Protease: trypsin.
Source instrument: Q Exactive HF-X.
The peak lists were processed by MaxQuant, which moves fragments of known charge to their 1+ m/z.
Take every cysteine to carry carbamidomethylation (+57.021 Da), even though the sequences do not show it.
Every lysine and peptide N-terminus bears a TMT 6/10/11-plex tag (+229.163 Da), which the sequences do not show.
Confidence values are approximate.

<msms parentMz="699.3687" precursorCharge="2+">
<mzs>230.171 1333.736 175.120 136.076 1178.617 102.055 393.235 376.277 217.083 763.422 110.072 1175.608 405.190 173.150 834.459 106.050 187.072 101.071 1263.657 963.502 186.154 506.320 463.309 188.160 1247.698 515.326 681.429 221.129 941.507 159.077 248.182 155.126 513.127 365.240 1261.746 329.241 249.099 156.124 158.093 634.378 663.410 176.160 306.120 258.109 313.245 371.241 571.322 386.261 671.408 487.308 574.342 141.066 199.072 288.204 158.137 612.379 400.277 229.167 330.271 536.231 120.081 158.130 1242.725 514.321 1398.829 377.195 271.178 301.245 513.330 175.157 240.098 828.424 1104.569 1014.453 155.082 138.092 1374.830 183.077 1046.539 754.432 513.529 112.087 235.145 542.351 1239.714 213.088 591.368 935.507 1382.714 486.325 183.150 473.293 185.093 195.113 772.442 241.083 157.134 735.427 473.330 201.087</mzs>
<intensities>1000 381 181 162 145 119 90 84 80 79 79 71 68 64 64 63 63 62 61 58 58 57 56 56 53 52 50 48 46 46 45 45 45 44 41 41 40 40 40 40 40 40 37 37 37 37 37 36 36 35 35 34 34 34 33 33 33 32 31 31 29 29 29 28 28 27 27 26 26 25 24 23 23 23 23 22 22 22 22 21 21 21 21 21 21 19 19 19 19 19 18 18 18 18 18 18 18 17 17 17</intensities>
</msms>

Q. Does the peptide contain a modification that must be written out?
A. Yes, modified as follows: oxidation on M7.

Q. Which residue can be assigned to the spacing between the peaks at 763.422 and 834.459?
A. The residue mass of alanine (A) is 71.037, which matches the gap of 71.037.

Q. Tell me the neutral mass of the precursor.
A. The neutral mass is 1396.723 Da, from (m/z − 1.00728) × 2.

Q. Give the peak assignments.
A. y1 at 175.120; y2 at 288.204; b1 at 393.235; b2 at 506.320; b3 at 634.378; b4 at 763.422; b5 at 834.459; b6 at 963.502; y1-17 at 158.093; y2-17 at 271.178; y3-64 at 371.241; y5-64 at 571.322; y7-64 at 828.424; y8-64 at 941.507; b7-64 at 1046.539; a1 at 365.240; a4 at 735.427; a6 at 935.507; imm Q at 101.071; imm E at 102.055; imm R-17 at 112.087; imm Y at 136.076; tag ion at 230.171

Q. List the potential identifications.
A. YIQEAEM(ox)LR, probability 99%

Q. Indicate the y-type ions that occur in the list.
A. y1 and y2.